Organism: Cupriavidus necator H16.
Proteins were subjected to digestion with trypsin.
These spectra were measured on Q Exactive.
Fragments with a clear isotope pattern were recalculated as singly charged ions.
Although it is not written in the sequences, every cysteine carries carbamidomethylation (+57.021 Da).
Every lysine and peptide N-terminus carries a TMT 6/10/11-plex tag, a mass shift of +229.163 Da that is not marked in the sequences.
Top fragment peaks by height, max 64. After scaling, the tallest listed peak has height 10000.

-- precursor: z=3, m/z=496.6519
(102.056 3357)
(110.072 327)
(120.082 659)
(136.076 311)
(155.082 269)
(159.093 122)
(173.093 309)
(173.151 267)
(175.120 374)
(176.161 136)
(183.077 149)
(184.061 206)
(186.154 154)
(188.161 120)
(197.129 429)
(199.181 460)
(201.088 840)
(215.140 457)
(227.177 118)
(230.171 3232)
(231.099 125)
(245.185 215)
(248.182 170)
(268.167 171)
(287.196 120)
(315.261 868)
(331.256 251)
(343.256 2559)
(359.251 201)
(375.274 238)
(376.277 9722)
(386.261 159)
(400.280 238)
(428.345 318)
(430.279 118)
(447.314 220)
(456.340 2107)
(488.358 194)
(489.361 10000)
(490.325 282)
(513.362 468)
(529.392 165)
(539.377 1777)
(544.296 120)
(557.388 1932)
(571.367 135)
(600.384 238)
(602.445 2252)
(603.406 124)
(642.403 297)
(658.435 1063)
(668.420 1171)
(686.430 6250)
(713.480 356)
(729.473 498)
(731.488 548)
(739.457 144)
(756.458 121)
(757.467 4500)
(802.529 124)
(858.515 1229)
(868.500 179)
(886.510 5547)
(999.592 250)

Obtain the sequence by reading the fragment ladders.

The precursor, m/z 496.6519 with charge state 3+, has neutral mass 1486.934 Da.

For the y series, read from the C-terminus and start from water plus a proton (19.018):
y1 376.277: +357.259 = K(+229.16)
y2 489.361: +113.084 = L/I
y3 602.445: +113.084 = L/I
y4 731.488: +129.043 = E
y5 802.529: +71.041 = A
Delta (MH+ - last y): 685.41 = a gap, left open

b ions read from the N-terminal end; the starting point is a proton (1.007):
b1 343.256: +342.249 = L/I with the terminal +229.16
b2 456.340: +113.084 = L/I
b3 557.388: +101.048 = T
b4 686.430: +129.042 = E
b5 757.467: +71.037 = A
b6 886.510: +129.043 = E
b7 999.592: +113.082 = L/I
Mass difference, last b ion to MH+ minus H2O: 470.34 = maybe K(+229.16) + L/I; order not shown

It matches LLTEAEILK, which is 1486.938 Da by calculation. Telling L from I takes more than these masses.

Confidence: confident, 99%
Ions assigned: 102.056 (imm(E)), 173.093 (EA-28 internal), 183.077 (EA-18 internal), 197.129 (LT-18 internal), 199.181 (IL-28 internal), 201.088 (EA internal), 215.140 (LT internal), 227.177 (IL internal), 230.171 (intact tag), 231.099 (TE internal), 245.185 (y2^2), 315.261 (a1), 343.256 (b1), 359.251 (y1-17), 376.277 (y1), 428.345 (a2), 456.340 (b2), 489.361 (y2), 529.392 (a3), 539.377 (b3-18), 557.388 (b3), 602.445 (y3), 658.435 (a4), 668.420 (b4-18), 686.430 (b4), 713.480 (y4-18), 729.473 (a5), 731.488 (y4), 739.457 (b5-18), 757.467 (b5), 802.529 (y5), 858.515 (a6), 868.500 (b6-18), 886.510 (b6), 999.592 (b7)